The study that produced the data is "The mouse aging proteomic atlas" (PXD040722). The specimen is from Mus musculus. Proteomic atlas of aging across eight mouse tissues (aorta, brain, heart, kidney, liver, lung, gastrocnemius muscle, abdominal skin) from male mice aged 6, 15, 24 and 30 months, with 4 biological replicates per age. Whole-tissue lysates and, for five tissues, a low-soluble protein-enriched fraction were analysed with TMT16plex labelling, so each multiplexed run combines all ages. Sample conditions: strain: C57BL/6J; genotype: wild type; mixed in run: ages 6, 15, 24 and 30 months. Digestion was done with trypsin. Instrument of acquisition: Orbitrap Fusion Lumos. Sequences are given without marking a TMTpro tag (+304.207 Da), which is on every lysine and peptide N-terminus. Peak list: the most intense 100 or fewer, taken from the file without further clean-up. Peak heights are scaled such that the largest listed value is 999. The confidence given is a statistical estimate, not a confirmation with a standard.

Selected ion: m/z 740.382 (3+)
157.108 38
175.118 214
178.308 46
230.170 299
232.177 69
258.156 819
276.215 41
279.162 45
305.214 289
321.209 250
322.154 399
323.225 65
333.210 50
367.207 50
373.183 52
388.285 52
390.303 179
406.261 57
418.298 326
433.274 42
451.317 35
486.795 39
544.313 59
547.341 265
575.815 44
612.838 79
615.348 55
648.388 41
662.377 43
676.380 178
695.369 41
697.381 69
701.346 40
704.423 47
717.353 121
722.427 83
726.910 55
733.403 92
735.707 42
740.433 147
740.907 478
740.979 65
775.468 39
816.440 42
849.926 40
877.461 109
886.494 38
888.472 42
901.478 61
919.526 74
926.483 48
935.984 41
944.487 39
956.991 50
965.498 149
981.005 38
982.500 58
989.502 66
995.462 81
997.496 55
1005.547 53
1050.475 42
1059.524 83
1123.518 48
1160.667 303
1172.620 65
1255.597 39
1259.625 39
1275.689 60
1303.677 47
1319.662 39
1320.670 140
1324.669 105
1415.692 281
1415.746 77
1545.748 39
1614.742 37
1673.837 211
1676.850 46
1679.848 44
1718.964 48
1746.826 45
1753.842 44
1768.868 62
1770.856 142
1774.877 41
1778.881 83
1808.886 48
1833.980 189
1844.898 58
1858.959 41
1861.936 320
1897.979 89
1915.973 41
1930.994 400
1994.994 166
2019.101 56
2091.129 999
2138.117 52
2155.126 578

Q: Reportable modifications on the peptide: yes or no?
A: Yes, oxidation on M5 and oxidation on M12.

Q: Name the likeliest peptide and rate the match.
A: IEEGM(ox)DQINKDM(ox)R
Conf.: 0.99

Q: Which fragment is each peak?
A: 175.12 y1, 322.15 y2, 612.84 y7^2, 418.30 b1, 547.34 b2, 676.38 b3, 733.40 b4, 995.46 b6, 1123.52 b7, 1897.98 b11, 157.11 y1-H2O, 258.16 y2-CH4SO, 373.18 y3-CH4SO, 919.53 y5-CH4SO, 1160.67 y7-CH4SO, 1275.69 y8-CH4SO, 816.44 b5-CH4SO, 1059.52 b7-CH4SO, 1833.98 b11-CH4SO, 390.30 a1, 648.39 a3, 305.21 tag ion

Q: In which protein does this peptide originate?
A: Synaptosomal-associated protein 23 (Snap23, O09044), residues 55 to 67.

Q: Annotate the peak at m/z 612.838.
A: For m/z 612.838, the assignment is y7^2: the last 7 residues (QINKDMR), charge 2+.